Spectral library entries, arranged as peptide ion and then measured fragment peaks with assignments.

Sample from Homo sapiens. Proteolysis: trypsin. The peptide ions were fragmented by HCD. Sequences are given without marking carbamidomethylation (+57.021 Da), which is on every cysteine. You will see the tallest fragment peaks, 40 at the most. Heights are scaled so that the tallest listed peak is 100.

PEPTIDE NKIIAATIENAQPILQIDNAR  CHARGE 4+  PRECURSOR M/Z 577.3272
(110.072 21); (120.081 100); (129.102 33); (130.064 12); (136.076 17);
(158.093 15) y1-NH3; (159.091 24); (175.119 60) y1; (183.149 70) int. PI-CO; (187.145 20);
(199.180 16); (211.145 18) int. PI; (219.149 62); (226.120 12) b2-NH3; (242.150 14) int. LQ;
(247.143 31); (297.119 24); (314.146 21) int. NAQ; (356.230 17) b3; (360.199 39) y3;
(387.272 20); (405.226 12); (464.262 13); (469.316 22) b4; (475.224 51) y4;
(540.351 17) b5; (588.310 53) y5; (593.302 31); (611.395 24); (672.449 18);
(694.428 38) b7-H2O; (699.338 25) y6-NH3; (712.440 47) b7; (716.368 68) y6; (779.381 57);
(800.507 12); (829.454 92) y7; (908.423 74); (1039.591 83) y9; (1055.497 16)
Probability correct: 99%